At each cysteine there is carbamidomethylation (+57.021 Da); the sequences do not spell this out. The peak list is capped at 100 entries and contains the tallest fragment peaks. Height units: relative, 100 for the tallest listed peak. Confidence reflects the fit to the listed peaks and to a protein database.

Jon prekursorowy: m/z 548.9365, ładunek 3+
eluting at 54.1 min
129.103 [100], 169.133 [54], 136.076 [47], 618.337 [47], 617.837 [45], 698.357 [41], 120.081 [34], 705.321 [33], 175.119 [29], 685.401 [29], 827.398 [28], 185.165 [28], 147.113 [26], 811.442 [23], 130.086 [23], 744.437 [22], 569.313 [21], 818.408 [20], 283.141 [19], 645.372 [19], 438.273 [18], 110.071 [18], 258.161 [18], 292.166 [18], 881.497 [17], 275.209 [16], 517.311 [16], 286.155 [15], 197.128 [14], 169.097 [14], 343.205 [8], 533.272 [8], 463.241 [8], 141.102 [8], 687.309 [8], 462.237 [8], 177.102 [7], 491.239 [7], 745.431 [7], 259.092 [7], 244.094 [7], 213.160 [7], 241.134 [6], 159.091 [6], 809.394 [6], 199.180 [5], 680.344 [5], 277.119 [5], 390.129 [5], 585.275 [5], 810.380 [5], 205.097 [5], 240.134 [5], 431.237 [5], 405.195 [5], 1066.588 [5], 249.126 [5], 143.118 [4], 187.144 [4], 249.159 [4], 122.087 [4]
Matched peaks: y1 +K = 147.11, y2 +K = 275.21, y3 +Y = 438.27, y4 +M = 569.31, y5 +E = 698.36, y6 +E = 827.40, b4 = 462.24, b5 +A = 533.27, b7 +DG = 705.32, b8 +L = 818.41, y1-H2O = 129.10, y1-NH3 = 130.09, y5-H2O = 680.34, y6-H2O = 809.39, y6-NH3 = 810.38, y6-H2O++ = 405.20, b2-NH3 = 169.10, b7-H2O = 687.31, int ADG = 244.09, imm F = 120.08, imm Y = 136.08
Best match: KGFEADGLEEMYKK
Assignment confidence: confident
Runners-up: nothing close
Intensity explained: 46%
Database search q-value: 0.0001
Source protein: Large ribosomal subunit protein uL18 C-terminal eukaryotes domain-containing protein (LOC101262823, A0A3Q7H274)
Protein positions: 228-241
Neutral mass: 1643.788 Da
Residues whose order the peaks leave open: K1-E4, D6-G7
Further peaks fit a co-eluting peptide: VLPVPANAHVTIQQR/3 at m/z 548.32, with y1 = 175.12, b2 = 213.16, y3 = 431.24, y5 = 645.37, y6 = 744.44, y7 = 881.50

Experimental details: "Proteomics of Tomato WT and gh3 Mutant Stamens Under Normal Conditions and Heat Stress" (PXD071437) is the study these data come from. Species sampled: Solanum lycopersicum. Conditions of this sample: strain: Micro-Tom; material: stamens from 10 mm floral buds. The sample was digested using trypsin. Note that the instrument was Q Exactive.